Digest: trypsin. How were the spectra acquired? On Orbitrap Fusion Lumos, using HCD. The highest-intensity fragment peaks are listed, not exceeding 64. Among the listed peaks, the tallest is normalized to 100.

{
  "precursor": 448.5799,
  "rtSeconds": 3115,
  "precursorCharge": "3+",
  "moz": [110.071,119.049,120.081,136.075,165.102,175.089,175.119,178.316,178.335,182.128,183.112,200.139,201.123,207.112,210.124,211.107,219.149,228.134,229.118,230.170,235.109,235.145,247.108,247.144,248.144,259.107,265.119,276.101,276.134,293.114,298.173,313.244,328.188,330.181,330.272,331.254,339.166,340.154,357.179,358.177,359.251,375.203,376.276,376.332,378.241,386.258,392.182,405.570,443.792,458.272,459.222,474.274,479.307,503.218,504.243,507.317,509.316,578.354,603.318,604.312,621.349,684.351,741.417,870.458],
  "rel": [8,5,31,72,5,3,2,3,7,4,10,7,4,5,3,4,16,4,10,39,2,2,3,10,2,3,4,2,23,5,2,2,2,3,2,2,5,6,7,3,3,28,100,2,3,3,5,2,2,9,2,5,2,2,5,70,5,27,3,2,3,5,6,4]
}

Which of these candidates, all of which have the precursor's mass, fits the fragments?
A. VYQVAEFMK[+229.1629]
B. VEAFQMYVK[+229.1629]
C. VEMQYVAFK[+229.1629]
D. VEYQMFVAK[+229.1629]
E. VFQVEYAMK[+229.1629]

Candidate E.

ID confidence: 99%
Peak identities: 376.276 is y1; 507.317 is y2; 578.354 is y3; 741.417 is y4; 870.458 is y5; 247.144 is b2; 375.203 is b3; 474.274 is b4; 603.318 is b5; 359.251 is y1-NH3; 358.177 is b3-NH3; 219.149 is a2; 200.139 is int QV-CO; 201.123 is int VE-CO; 207.112 is int YA-CO; 211.107 is int VE-H2O; 228.134 is int QV; 229.118 is int VE; 235.109 is int YA; 265.119 is int EY-CO; 276.134 is int FQ; 293.114 is int EY; 339.166 is int QVE-H2O; 357.179 is int QVE; 392.182 is int VEY; 504.243 is int FQVE; 120.081 is imm F; 136.075 is imm Y; 230.170 is cleaved tag